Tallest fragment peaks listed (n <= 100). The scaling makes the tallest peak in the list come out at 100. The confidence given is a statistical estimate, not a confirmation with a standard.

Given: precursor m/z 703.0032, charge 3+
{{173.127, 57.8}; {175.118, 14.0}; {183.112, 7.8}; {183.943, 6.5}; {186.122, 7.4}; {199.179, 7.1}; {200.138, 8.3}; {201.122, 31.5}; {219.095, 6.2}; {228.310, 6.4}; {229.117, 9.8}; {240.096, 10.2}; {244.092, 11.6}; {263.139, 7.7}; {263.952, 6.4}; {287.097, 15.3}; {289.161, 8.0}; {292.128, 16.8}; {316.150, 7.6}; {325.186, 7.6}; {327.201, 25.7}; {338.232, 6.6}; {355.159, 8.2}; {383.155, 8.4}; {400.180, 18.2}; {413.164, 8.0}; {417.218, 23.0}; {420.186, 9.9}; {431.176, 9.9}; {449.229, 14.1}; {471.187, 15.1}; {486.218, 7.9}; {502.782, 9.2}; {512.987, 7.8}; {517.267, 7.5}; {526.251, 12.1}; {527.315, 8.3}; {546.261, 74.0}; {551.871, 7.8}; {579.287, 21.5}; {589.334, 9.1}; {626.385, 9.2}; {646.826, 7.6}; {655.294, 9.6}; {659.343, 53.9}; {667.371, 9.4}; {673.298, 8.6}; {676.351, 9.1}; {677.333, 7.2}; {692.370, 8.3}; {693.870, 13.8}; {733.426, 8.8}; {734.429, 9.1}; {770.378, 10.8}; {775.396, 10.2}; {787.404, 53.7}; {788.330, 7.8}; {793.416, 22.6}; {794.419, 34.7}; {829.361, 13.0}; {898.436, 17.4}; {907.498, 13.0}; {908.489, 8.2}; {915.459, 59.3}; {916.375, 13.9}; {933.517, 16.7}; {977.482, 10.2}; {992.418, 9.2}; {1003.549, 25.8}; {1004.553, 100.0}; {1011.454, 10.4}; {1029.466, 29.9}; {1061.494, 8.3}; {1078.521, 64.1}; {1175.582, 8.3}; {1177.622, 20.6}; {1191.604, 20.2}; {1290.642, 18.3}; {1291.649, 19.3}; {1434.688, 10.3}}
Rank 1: SIDDLEDQLYQQLEQNR (confident, 99%)
Modifications: none | Calculated monoisotopic mass: 2105.9865 Da | Cleavages seen: 14 of 16 | Protein match: Isoform 5 of Tropomyosin alpha-1 chain (TPM1, P09493-5) | Location: 216-232 | Organism: Homo sapiens | Neutral mass: 2105.988 Da
Peaks accounted for: 173.127 -> a2; 175.118 -> y1; 183.112 -> b2-H2O; 201.122 -> b2; 229.117 -> int(ID); 244.092 -> int(DQ); 289.161 -> y2; 292.128 -> int(YQ); 316.150 -> b3; 413.164 -> b4-H2O; 417.218 -> y3; 420.186 -> int(YQQ); 431.176 -> b4; 449.229 -> y7-H2O^2; 486.218 -> int(LEDQ); 526.251 -> b5-H2O; 546.261 -> y4; 655.294 -> b6-H2O; 659.343 -> y5; 673.298 -> b6; 770.378 -> y6-NH3; 787.404 -> y6; 788.330 -> b7; 898.436 -> y7-NH3; 915.459 -> y7; 916.375 -> b8; 1011.454 -> b9-H2O; 1029.466 -> b9; 1061.494 -> y8-NH3; 1078.521 -> y8; 1191.604 -> y9; 1434.688 -> y11

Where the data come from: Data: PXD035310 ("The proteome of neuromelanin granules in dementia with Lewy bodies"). Source organism: Homo sapiens. Enzyme used for proteolysis: trypsin. The instrument in this experiment was Orbitrap Fusion Lumos; ions were fragmented by HCD.